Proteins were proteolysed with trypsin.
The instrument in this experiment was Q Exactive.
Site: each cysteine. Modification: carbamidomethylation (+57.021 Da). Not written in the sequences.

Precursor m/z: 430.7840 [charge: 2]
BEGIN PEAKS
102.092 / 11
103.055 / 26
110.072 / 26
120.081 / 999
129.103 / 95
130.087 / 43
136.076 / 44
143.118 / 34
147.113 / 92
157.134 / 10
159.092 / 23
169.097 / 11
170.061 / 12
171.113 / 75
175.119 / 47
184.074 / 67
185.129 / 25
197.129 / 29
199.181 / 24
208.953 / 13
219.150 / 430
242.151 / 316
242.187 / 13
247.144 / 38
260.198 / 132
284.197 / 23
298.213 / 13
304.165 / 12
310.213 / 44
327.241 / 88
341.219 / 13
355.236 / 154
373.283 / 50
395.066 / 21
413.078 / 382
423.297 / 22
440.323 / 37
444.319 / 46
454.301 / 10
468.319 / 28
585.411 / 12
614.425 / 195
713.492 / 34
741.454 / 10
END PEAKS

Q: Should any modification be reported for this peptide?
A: None to report.

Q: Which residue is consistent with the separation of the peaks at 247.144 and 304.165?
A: Spacing 57.021 -> glycine (G), residue mass 57.021.

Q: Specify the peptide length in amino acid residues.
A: Length: 8 residues.

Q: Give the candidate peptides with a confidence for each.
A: FVGLALLK
Match confidence: very strong, 99%

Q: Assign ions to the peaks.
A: 120.081 = imm(F) | 219.150 = a2+ | 242.151 = internal GLA | 614.425 = y6+ | 355.236 = internal GLAL | 260.198 = y2+ | 129.103 = y1-H2O+ | 147.113 = y1+ | 171.113 = internal GL | 373.283 = y3+ | 444.319 = y4+ | 130.087 = y1-NH3+ | 247.144 = b2+ | 143.118 = internal GL-CO | 713.492 = y7+ | 185.129 = internal LA | 242.187 = y2-H2O+ | 298.213 = internal LAL | 341.219 = internal VGLA | 304.165 = b3+ | 157.134 = internal LA-CO

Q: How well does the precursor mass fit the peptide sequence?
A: The theoretical value, m/z 430.7838, yields a relative error of +0.4 ppm.

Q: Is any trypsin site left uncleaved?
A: Missed sites: 0.